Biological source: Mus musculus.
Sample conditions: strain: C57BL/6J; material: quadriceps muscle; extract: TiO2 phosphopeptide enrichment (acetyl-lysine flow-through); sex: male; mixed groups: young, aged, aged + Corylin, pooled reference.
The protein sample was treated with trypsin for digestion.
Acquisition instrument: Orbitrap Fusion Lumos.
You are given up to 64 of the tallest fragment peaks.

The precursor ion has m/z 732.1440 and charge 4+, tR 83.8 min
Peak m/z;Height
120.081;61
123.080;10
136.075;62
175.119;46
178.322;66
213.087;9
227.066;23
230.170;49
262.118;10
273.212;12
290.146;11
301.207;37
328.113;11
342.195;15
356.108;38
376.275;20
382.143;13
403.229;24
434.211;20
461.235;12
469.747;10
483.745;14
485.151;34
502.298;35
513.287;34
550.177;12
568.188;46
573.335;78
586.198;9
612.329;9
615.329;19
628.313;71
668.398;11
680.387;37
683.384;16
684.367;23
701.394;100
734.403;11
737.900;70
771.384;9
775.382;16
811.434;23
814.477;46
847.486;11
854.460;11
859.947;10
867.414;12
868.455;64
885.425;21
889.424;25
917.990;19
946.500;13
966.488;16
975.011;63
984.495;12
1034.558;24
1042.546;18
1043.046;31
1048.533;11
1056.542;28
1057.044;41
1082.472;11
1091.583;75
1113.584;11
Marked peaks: 175.12 y1 +R, 290.15 y2 +D, 403.23 y3 +L, 502.30 y4 +V, 573.34 y5 +A, 701.39 y6 +Q, 814.48 y7 +I, 1034.56 y9 +GY, 1091.58 y10 +G, 301.21 b1 +(+229.16)-A, 513.29 b3 +PN(+0.98), 628.31 b4 +D, 775.38 b5 +F, 889.42 b6 +N, 680.39 b8++ +LK(+229.16), 737.90 b9++ +D, 811.43 b10++ +F, 868.46 b11++ +N, 917.99 b12++ +V, 946.50 b13++ +G, 975.01 b14++ +G, 1056.54 b15++ +Y, 683.38 y6-H2O, 684.37 y6-NH3, 342.20 y6-H2O++, 984.50 b7-H2O, 859.95 b11-NH3++, 273.21 a1, 213.09 PN(+0.98) internal, 262.12 FN internal, 328.11 PN(+0.98)D internal, 734.40 K(+229.16)DFN internal, 120.08 immonium F, 136.08 immonium Y, 230.17 tag ion, 1057.04 b15++ 13C
Sequences that fit:
  (+229.16)-APN(+0.98)DFNLK(+229.16)DFNVGGYIQAVLDR (prob. 98%)
Modifications: a TMT 6/10/11-plex tag on the N-terminus, deamidation on N3 and a TMT 6/10/11-plex tag on K8
Monoisotopic mass: 2924.5438 Da
Mass error: +1.1 ppm
Residues whose order the peaks leave open: P2-N3, L7-K8